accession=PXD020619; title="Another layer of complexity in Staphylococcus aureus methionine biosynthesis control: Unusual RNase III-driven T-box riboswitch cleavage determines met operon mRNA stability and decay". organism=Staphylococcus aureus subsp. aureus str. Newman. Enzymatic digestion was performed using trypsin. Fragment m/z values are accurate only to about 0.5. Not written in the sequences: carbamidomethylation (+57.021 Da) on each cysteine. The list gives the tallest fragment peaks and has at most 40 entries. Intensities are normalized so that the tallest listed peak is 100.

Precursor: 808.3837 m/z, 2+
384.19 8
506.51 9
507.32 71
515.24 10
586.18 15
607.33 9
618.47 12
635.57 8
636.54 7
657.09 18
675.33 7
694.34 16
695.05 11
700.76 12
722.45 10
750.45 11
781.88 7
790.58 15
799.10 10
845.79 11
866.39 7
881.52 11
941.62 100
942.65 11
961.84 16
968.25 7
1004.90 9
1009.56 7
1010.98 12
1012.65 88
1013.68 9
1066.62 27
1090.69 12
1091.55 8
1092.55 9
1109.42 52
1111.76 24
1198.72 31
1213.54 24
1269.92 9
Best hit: TAMVFGQMNEPPGAR[+10.0083] (confidence 99%)
Precursor mass error: +0.4 ppm; Intensity explained: 36%; Bonds covered: 8 of 14; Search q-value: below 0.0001; From protein: ATP synthase subunit beta (atpD, A6QIU7); Protein positions: 208-222; Taxon: Staphylococcus aureus; Measured neutral mass: 1614.753 Da
Peak annotations: 507.32 [y5], 607.33 [b6], 618.47 [y6-H2O], 657.09 [y12(2+)], 722.45 [y13(2+)], 750.45 [y7], 866.39 [b8], 881.52 [y8], 1009.56 [y9], 1066.62 [y10], 1092.55 [b10-NH3], 1109.42 [b10], 1213.54 [y11]